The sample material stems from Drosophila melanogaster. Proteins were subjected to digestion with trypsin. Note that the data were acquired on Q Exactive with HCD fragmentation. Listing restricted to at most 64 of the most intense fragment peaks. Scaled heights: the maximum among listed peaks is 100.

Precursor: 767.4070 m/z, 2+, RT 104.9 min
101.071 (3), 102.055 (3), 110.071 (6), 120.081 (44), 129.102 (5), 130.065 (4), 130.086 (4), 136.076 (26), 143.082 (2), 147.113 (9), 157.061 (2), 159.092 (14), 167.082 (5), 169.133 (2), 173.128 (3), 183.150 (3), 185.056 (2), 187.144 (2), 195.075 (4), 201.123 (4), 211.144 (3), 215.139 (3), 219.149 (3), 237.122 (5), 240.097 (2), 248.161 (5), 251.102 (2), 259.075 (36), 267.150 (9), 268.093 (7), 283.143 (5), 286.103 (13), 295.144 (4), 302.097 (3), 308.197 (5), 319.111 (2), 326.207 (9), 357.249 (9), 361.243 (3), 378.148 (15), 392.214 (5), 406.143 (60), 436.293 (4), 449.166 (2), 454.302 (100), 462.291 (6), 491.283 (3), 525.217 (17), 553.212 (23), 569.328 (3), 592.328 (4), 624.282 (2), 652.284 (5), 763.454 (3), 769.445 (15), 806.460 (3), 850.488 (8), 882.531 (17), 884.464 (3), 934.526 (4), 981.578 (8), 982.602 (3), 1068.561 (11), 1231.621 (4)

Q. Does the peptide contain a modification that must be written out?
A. Yes, the peptide bears cyclisation to pyroglutamate on the N-terminus and oxidation on M2.

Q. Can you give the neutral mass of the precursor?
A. Taking the proton mass 1.00728 off the m/z and then multiplying by 2 gives 1532.799 Da.

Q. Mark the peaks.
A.
* 147.113 = y1
* 357.249 = y3
* 454.302 = y4
* 569.328 = y5
* 769.445 = y7
* 882.531 = y8
* 259.075 = b2
* 406.143 = b3
* 553.212 = b4
* 652.284 = b5
* 129.102 = y1-H2O
* 130.086 = y1-NH3
* 436.293 = y4-H2O
* 195.075 = b2-CH4SO
* 378.148 = a3
* 525.217 = a4
* 624.282 = a5
* 173.128 = LS-CO internal
* 183.150 = PI-CO internal
* 201.123 = LS internal
* 211.144 = PI internal
* 267.150 = FF-CO internal
* 295.144 = FF internal
* 308.197 = PPI internal
* 101.071 = Imm-Q
* 120.081 = Imm-F

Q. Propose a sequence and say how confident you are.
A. [Gln->pyro-Glu]-QM[Oxidation]FFVLSLDPPIK
Certainty: secure

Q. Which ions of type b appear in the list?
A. b2, b3, b4 and b5.

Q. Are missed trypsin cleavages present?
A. None were missed.

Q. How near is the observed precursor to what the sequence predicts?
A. Calc. m/z 767.4047, error +3.0 ppm.